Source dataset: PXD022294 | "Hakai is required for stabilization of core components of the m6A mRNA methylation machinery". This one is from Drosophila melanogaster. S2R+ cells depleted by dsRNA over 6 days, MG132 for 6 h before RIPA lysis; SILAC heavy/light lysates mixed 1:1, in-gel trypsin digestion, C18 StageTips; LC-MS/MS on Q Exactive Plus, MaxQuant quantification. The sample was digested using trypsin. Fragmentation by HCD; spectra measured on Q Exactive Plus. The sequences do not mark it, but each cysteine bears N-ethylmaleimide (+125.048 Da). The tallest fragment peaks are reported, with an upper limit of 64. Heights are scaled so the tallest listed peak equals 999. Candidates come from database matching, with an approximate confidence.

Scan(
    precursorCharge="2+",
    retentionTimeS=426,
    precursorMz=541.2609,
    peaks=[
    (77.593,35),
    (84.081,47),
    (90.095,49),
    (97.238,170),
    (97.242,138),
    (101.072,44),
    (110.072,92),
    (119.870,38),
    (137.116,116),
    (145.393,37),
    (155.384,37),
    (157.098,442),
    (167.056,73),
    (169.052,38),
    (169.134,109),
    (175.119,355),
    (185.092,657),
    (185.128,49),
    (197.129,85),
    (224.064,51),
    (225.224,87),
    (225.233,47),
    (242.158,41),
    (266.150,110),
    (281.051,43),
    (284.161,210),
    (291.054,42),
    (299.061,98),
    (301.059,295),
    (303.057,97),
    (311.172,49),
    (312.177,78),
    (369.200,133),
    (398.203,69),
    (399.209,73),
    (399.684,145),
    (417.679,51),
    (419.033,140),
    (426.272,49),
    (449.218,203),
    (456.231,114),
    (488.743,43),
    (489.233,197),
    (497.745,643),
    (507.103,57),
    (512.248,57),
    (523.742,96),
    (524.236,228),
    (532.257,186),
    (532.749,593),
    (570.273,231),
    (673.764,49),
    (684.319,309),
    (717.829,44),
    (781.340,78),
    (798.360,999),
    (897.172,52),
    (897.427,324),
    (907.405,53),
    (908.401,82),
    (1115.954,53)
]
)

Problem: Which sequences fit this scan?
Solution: SPVNNNSGHR, confident, 99%

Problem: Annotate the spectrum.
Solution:
798.360,y7
185.092,b2
497.745,y9++
532.749,precursor-NH3++
157.098,a2
175.119,y1
897.427,y8
684.319,y6
570.273,y5
284.161,b3
449.218,y8++
489.233,y9-NH3++
532.257,precursor-H2O++
399.684,y7++
369.200,y3
456.231,y4
266.150,b3-H2O
169.134,int PV-CO
110.072,H immonium
197.129,int PV
312.177,y2
781.340,y7-NH3
398.203,b4
512.248,b5
907.405,b9
311.172,int PVN
488.743,y9-H2O++

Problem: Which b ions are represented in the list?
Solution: b2, b3, b4, b5 and b9.

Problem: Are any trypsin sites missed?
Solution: There are none.

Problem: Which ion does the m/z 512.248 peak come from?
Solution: Peak at m/z 512.248, assigned b5: the first 5 residues (SPVNN), charge 1+.